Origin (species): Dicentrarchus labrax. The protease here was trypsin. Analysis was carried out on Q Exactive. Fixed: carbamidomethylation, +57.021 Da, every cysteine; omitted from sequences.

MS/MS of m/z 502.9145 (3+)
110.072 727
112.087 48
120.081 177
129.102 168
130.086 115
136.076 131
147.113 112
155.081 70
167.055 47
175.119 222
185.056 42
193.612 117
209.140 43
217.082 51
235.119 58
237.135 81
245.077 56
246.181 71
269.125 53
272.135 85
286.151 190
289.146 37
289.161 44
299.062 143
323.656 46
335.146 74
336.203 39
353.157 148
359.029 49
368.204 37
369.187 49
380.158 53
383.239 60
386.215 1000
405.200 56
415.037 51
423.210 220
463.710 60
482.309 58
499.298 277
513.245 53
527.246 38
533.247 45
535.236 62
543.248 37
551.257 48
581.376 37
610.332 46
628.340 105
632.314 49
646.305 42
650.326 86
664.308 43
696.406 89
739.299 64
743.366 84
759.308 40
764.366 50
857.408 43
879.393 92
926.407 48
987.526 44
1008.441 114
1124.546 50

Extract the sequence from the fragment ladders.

The precursor appears at m/z 502.9145 with charge 3+; its neutral mass is 1505.722 Da.

y series, read from the C-terminus, starting from water plus a proton (19.018):
y1 175.119: +156.101 = R
y2 289.161: +114.042 = N
y3 386.215: +97.054 = P
y4 499.298: +113.083 = L/I
y5 628.340: +129.042 = E
y6 743.366: +115.026 = D
y7 857.408: +114.042 = N
Going from the last y ion to the whole peptide (MH+): 649.32 = unidentified residues

b fragments, read from the N-terminus, starting with one proton (1.007):
b ion 353.157: +352.150 = unidentified residues
b ion 551.257: +198.100 = a mass that would fit P + T
b ion 650.326: +99.069 = V
b ion 764.366: +114.040 = N
b ion 879.393: +115.027 = D
b ion 1008.441: +129.048 = E

Combined: <gap 352.150><gap 198.100>VNDELPNR. These steps give only the mass of each gap. Each L may be isoleucine.

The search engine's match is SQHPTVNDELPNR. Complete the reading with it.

352.150 = SQH (calculated 352.150)
198.100 = PT (calculated 198.100)
Whole peptide: calculated 1505.722 Da, measured 1505.722.

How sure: 0.99
Interpreted peaks:
* 110.072 = immonium H
* 112.087 = immonium R-NH3
* 175.119 = y1
* 193.612 = y3^2
* 217.082 = internal DE-CO
* 235.119 = internal HP
* 245.077 = internal DE
* 272.135 = y2-NH3
* 289.161 = y2
* 335.146 = b3-H2O
* 353.157 = b3
* 368.204 = y3-H2O
* 369.187 = y3-NH3
* 386.215 = y3
* 499.298 = y4
* 527.246 = internal PTVND
* 533.247 = b5-H2O
* 551.257 = b5
* 610.332 = y5-H2O
* 628.340 = y5
* 632.314 = b6-H2O
* 650.326 = b6
* 743.366 = y6
* 764.366 = b7
* 857.408 = y7
* 879.393 = b8
* 1008.441 = b9